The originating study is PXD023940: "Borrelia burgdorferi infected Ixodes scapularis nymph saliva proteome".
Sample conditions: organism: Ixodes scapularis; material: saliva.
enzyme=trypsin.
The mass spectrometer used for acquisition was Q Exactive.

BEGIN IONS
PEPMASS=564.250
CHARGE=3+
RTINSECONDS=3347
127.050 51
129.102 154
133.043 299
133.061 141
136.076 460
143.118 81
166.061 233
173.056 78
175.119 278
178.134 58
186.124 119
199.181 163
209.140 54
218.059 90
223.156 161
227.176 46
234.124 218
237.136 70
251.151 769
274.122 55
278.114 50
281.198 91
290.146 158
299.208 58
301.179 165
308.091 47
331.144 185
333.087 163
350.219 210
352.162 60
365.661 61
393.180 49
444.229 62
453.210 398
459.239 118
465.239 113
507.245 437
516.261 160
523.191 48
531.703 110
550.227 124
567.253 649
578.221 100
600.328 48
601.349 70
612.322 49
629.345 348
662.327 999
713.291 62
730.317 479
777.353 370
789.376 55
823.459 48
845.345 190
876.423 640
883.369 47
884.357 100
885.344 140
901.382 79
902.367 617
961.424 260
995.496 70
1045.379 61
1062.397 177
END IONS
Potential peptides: {"GKLC[Carbamidomethyl]GLC[Carbamidomethyl]GDYNYDR": "50%", "GKLC[Carbamidomethyl]GIC[Carbamidomethyl]GDYNYDR": "50%"}
Assignments (first sequence): y4 at 567.253 | y7 at 902.367 | y5 at 730.317 | immonium Y at 136.076 | y3 at 453.210 | b6 at 629.345 | immonium C(cam) at 133.043 | y1 at 175.119 | b9 at 961.424 | y6 at 845.345 | internal-LC[Carbamidomethyl]G at 331.144 | y8 at 1062.397 | internal-C[Carbamidomethyl]GD at 333.087 | b5 at 516.261 | y2 at 290.146 | y7-NH3 at 885.344 | y4-NH3 at 550.227 | b2 at 186.124 | b4 at 459.239 | y8 2+ at 531.703 | y7-H2O at 884.357 | b3-H2O at 281.198 | internal-C[Carbamidomethyl]G at 218.059 | internal-GD at 173.056 | a6 at 601.349 | internal-LC[Carbamidomethyl]GL at 444.229 | y5-NH3 at 713.291 | y8-NH3 at 1045.379 | y5 2+ at 365.661 | b3 at 299.208 | internal-LC[Carbamidomethyl] at 274.122 | b7 at 789.376 | internal-YN at 278.114 | b6-NH3 at 612.322 | y8-NH3 2+ at 523.191